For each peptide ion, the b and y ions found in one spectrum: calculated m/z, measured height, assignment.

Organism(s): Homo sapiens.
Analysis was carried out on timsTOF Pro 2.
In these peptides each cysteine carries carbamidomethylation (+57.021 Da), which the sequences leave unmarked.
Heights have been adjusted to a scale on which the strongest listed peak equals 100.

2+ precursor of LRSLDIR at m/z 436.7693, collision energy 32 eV
270.192 56 = b2
288.203 71 = y2
357.224 40 = b3
403.230 77 = y3
470.309 100 = b4
516.314 61 = y4
585.336 29 = b5
698.420 72 = b6
759.447 54 = y6

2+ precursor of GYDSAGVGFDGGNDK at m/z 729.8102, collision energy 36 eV
336.119 67 = b3
376.183 64 = y3
423.151 80 = b4
433.204 91 = y4
490.226 87 = y5
494.188 50 = b5
551.210 40 = b6
605.253 10 = y6
650.278 67 = b7
707.299 46 = b8
752.321 93 = y7
809.342 92 = y8
854.368 39 = b9
908.411 37 = y9
965.432 100 = y10
969.395 11 = b10
1036.469 74 = y11
1123.501 10 = y12
1238.528 50 = y13

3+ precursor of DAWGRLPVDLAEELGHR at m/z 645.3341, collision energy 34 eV
369.199 78 = y3
370.688 92 = y6++
373.151 25 = b3
398.709 59 = b7++
406.206 100 = y7++
448.243 62 = b8++
462.749 56 = y8++
482.283 60 = y4
505.756 10 = b9++
562.298 100 = b10++
586.273 76 = b5
597.817 48 = b11++
611.326 82 = y5
699.357 36 = b6
726.859 76 = b13++
740.369 39 = y6
781.426 92 = y14++
811.406 67 = y7
874.466 85 = y15++
895.478 84 = b8
924.490 44 = y8
1010.505 33 = b9
1039.517 43 = y9
1123.589 29 = b10
1323.669 43 = b12

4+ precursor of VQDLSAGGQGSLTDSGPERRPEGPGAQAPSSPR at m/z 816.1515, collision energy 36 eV
228.134 19 = b2
343.161 100 = b3
456.245 45 = b4
543.277 63 = b5
543.289 38 = y5
614.314 32 = b6
614.326 49 = y6
703.860 20 = y14++
1024.517 42 = y11

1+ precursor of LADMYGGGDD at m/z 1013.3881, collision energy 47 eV
300.155 66 = b3
363.115 100 = y4
420.136 53 = y5
431.196 53 = b4
583.199 52 = y6
594.259 33 = b5
651.281 53 = b6
708.302 44 = b7
714.240 66 = y7
765.324 52 = b8
829.267 37 = y8
880.351 57 = b9

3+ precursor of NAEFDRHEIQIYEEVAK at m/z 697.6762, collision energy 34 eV
315.130 35 = b3
317.218 47 = y3
369.687 6 = y6++
446.261 48 = y4
490.258 41 = y8++
500.218 39 = b8++
556.760 91 = b9++
575.304 27 = y5
620.789 100 = b10++
677.331 67 = b11++
733.326 25 = b6
738.367 40 = y6
757.902 39 = y12++
758.863 47 = b12++
815.415 33 = y13++
823.384 45 = b13++
851.451 24 = y7
870.385 25 = b7
887.905 38 = b14++
888.949 53 = y14++
937.439 38 = b15++
953.471 37 = y15++
972.958 25 = b16++
979.509 19 = y8
999.428 36 = b8
1092.594 35 = y9
1112.512 19 = b9
1240.571 12 = b10

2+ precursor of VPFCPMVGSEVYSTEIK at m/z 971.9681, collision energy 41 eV
260.197 33 = y2
344.197 33 = b3
389.239 20 = y3
490.287 18 = y4
504.228 100 = b4
577.319 13 = y5
601.280 6 = b5
732.321 19 = b6
740.383 53 = y6
831.389 45 = b7
839.451 7 = y7
888.411 15 = b8
968.494 11 = y8
975.443 31 = b9
1055.526 20 = y9
1104.485 17 = b10
1112.547 48 = y10
1203.554 15 = b11
1211.615 21 = y11
1342.656 9 = y12
1366.617 14 = b12
1439.709 17 = y13
1453.649 6 = b13
1599.739 2 = y14
1683.739 14 = b15

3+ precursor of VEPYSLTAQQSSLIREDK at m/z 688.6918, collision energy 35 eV
547.283 31 = y4
602.320 50 = y10++
637.839 57 = y11++
660.367 40 = y5
688.362 62 = y12++
689.350 21 = b6
773.452 20 = y6
788.420 100 = y14++
860.484 28 = y7
861.435 40 = b8
869.952 34 = y15++
918.479 52 = y16++
947.516 19 = y8
1075.574 32 = y9
1203.633 16 = y10

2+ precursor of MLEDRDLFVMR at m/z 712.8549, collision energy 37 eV
306.159 44 = y2
489.201 52 = b4
665.380 28 = y5
760.329 44 = b6
780.407 30 = y6
873.413 100 = b7
1020.482 48 = b8
1250.591 47 = b10